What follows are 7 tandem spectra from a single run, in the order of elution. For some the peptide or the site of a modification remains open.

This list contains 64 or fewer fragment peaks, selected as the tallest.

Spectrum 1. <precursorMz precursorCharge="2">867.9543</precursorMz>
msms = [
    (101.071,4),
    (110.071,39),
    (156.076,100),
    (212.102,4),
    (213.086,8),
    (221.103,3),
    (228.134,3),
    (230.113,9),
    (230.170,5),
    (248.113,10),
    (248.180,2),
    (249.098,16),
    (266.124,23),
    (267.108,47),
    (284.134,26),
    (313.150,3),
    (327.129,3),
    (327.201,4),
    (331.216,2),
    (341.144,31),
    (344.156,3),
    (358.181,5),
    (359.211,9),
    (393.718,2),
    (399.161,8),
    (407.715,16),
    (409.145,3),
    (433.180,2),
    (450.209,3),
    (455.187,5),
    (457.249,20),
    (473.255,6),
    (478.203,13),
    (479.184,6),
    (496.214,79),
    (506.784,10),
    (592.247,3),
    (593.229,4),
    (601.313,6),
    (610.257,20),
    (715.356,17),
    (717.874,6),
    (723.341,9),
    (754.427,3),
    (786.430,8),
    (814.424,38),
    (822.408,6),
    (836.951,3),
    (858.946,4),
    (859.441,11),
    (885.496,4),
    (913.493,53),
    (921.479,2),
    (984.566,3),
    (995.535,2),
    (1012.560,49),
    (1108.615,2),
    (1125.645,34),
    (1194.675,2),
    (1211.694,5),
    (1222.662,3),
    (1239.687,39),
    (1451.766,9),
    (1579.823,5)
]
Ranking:
* [TMT6plex]-ENQNVVVLNPDQH, probability 99%
Monoisotopic mass: 1733.8900 Da; Protein match: DNA-directed RNA polymerase subunit alpha (rpoA, A0A6P1ZEJ3)
Ions assigned: y1 (156.08), y4 (496.21), b6 (913.49), b7 (1012.56), y2-NH3 (267.11), immonium H (110.07), b9 (1239.69), b5 (814.42), b8 (1125.65), int. PDQ (341.14), y2 (284.13), y2-H2O (266.12), y5 (610.26), b4 (715.36), y4-H2O (478.20), precursor-NH3++ (859.44), y6 (723.34), b1 (359.21), b11 (1451.77), a5 (786.43), int. PD (213.09), y3 (399.16), y4-NH3 (479.18), b3 (601.31), b2 (473.26), y7 (822.41), cleaved tag (230.17), int. NPDQ (455.19), b12 (1579.82), a9 (1211.69), immonium Q (101.07), precursor-H2O++ (858.95), y5-NH3 (593.23), int. NP (212.10), int. VLN (327.20), a6 (885.50), int. LN (228.13), a7 (984.57), int. NPD (327.13), b9-NH3 (1222.66), y5-H2O (592.25), y8 (921.48), b7-NH3 (995.54), a1 (331.22), b8-NH3 (1108.62)

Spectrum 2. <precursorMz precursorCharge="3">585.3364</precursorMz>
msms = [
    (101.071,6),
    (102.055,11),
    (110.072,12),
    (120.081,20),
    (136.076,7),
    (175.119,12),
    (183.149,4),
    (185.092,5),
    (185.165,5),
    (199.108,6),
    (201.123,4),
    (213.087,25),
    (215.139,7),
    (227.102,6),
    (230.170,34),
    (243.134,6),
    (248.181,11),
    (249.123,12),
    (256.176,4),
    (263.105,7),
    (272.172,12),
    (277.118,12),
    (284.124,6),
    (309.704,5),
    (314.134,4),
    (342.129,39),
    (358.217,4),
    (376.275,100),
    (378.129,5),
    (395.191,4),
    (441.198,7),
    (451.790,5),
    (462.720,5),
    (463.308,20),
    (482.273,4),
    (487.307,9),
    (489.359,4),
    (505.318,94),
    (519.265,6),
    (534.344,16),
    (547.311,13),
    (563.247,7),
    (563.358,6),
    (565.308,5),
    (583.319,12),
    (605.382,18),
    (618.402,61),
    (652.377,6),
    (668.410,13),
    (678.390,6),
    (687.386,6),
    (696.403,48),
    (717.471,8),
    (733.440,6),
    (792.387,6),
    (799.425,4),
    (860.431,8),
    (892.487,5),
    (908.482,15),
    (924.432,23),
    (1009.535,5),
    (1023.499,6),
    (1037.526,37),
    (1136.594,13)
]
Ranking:
* RVPETLPDEVLEK[TMT6plex], probability 99%
Monoisotopic mass: 1752.9825 Da
Ions assigned: y1 (376.28), y2 (505.32), y3 (618.40), b6 (696.40), int. PDE (342.13), b9 (1037.53), cleaved tag (230.17), int. PD (213.09), b2-NH3++ (120.08), b8 (908.48), a6 (668.41), b10 (1136.59), b5 (583.32), immonium E (102.06), y2-H2O (487.31), y4 (717.47), int. TL (215.14), int. PDEV (441.20), int. LE (243.13), int. PE (227.10), int. PE-CO (199.11), b6-H2O (678.39), b9++ (519.27), int. PD-CO (185.09), y3++ (309.70), a9 (1009.54), b5-H2O (565.31), b2 (256.18), b4 (482.27)

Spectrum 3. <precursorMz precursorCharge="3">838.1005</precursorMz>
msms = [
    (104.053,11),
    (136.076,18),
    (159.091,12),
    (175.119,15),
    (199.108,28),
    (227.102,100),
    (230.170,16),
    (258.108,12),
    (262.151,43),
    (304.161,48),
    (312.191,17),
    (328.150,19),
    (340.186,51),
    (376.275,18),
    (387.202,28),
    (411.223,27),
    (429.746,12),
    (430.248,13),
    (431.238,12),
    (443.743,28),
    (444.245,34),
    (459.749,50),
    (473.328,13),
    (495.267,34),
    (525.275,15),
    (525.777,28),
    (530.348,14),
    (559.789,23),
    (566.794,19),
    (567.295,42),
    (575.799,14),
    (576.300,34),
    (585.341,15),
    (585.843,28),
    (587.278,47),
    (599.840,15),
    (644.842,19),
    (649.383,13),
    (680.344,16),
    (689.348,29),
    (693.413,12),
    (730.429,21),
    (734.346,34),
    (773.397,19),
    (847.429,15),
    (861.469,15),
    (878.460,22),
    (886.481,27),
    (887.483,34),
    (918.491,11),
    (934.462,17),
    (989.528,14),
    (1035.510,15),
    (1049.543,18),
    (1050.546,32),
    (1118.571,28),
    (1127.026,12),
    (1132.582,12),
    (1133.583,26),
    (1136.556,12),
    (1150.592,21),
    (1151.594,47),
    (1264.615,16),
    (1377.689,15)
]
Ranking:
* [TMT6plex]-ATITNM[Oxidation]GAELGATTSLFPADER at M+1, probability 90%
Monoisotopic mass: 2510.2526 Da
Ions assigned: y2 (304.16), y5 (587.28), y6 (734.35), y13++ (689.35), b5 (730.43), y8 (934.46), y13-H2O++ (680.34), y12 (1264.62), cleaved tag (230.17), y13 (1377.69), y9 (1035.51), y7 (847.43), y1 (175.12), y10 (1136.56), int. GAE (258.11), immonium M (104.05)

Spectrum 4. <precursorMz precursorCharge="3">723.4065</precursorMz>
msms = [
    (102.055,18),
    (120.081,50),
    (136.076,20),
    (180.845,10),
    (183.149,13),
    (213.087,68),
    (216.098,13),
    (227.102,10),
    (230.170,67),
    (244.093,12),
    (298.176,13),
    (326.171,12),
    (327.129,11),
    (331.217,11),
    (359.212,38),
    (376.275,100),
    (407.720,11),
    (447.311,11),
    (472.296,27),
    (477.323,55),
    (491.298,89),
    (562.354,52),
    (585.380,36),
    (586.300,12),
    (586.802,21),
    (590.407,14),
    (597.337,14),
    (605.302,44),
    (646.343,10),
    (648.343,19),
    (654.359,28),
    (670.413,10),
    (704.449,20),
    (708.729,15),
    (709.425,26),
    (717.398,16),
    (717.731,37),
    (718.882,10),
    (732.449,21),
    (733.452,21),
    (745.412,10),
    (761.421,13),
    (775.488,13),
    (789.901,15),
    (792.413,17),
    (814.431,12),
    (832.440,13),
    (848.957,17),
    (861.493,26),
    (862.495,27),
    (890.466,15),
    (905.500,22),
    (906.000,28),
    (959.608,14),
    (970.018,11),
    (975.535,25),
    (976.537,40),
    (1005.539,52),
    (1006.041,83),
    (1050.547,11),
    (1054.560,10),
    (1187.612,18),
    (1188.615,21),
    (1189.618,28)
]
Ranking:
* [TMT6plex]-ELLFENPDIAANLTK[TMT6plex] + a sodium ion in place of a proton (+21.982 Da) (site open), probability 90%
Protein match: Adenylosuccinate lyase (DQK91_02565, A0A6P1ZM09)
Ions assigned: y1 (376.28), cleaved tag (230.17), y2 (477.32), immonium F (120.08), b1 (359.21), precursor-NH3+++ (717.73), b3 (585.38), y10++ (654.36), y14++ M+1 (906.00), b2 (472.30), b5 M+1 (862.50), b5 (861.49), b6 (975.54), y14++ (905.50), b4 (732.45), y4 (704.45), immonium E (102.06), y12++ (792.41), y13++ (848.96), precursor-H2O+++ (717.40), y3 (590.41), y7 (959.61), y9++ (597.34), y5 (775.49), a1 (331.22), y11++ (718.88)

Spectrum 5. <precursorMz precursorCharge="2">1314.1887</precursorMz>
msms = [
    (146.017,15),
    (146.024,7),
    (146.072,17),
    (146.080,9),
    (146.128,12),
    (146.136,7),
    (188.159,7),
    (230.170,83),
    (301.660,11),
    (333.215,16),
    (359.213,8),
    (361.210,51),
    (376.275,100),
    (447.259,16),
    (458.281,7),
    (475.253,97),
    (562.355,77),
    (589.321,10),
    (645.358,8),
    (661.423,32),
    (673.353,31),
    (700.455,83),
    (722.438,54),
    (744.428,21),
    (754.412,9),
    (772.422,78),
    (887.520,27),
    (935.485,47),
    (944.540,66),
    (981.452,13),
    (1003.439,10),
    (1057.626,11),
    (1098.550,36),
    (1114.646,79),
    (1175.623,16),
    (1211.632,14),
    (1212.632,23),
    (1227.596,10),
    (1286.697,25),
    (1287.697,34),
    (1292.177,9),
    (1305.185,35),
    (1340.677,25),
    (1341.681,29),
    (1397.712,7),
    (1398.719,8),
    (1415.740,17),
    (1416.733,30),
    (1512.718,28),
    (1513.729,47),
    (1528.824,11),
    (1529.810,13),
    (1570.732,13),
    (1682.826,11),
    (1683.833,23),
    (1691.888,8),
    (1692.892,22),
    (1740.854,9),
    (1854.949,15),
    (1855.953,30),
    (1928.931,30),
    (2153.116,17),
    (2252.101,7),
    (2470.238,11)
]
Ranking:
* [TMT6plex]-MNPTVYYIEGDGIGPEVWK[TMT6plex] at M+1, probability 99%
Monoisotopic mass: 2625.3555 Da
Ions assigned: y1 (376.28), b2 (475.25), cleaved tag (230.17), y8 (1114.65), b5 (772.42), y2 (562.36), y6 (944.54), b1 (361.21), b11 M+1 (1513.73), b6 (935.49), b7 (1098.55), y10 M+1 (1287.70), y3 (661.42), b4 (673.35), y11 M+1 (1416.73), y14 M+1 (1855.95), b9 M+1 (1341.68), b11 (1512.72), y5 (887.52), y10 (1286.70), b9 (1340.68), b8 M+1 (1212.63), b13 M+1 (1683.83), y13 M+1 (1692.89), a5 (744.43), y11 (1415.74), a2 (447.26), a1 (333.22), y14 (1854.95), b8 (1211.63), y7 (1057.63), b13 (1682.83), y12 (1528.82), b5-H2O (754.41), y13 (1691.89), y11-NH3 (1398.72), a4 (645.36)

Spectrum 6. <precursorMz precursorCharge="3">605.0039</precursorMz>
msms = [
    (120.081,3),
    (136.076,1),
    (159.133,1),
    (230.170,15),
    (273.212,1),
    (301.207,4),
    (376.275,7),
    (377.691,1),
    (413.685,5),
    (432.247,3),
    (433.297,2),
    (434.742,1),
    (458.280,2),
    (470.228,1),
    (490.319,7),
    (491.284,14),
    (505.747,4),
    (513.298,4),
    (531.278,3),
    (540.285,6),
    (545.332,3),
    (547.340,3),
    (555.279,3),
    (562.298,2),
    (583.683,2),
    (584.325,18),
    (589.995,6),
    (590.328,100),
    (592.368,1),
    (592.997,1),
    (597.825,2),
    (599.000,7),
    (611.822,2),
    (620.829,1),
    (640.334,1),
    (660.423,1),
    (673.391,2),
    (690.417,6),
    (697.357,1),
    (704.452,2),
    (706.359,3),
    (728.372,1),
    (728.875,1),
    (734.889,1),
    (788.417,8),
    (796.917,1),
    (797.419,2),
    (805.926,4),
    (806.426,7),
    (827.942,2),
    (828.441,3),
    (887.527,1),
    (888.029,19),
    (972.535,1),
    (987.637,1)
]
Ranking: none found

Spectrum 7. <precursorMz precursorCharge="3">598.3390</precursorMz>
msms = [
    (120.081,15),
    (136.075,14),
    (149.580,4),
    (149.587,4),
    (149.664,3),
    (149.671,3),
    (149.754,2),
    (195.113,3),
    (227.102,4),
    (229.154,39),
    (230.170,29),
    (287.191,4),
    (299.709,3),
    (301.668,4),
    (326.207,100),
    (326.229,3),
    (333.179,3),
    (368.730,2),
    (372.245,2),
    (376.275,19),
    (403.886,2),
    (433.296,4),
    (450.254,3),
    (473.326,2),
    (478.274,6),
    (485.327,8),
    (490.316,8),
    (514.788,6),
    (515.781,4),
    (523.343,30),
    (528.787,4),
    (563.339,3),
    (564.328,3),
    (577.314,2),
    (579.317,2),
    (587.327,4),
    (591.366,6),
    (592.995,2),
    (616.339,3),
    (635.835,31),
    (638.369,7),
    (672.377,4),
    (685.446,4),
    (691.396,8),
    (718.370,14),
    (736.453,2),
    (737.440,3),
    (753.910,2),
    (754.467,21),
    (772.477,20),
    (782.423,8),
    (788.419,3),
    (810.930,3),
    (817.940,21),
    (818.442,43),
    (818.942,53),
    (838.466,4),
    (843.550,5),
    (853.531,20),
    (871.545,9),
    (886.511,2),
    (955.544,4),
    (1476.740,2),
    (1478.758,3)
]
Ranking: unidentified

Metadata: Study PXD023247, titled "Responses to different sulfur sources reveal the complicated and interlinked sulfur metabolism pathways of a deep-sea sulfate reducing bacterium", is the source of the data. Sample source (organism): Oceanidesulfovibrio marinus. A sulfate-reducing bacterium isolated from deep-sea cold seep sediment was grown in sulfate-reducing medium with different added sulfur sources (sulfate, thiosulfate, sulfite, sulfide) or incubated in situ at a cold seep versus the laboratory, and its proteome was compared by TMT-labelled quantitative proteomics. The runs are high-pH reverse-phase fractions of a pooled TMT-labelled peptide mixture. Experimental condition: run type: fraction series; strain: CS1; material: cells. Peptides were generated by digestion with trypsin. Spectra were acquired by HCD fragmentation; the instrument was Q Exactive Plus.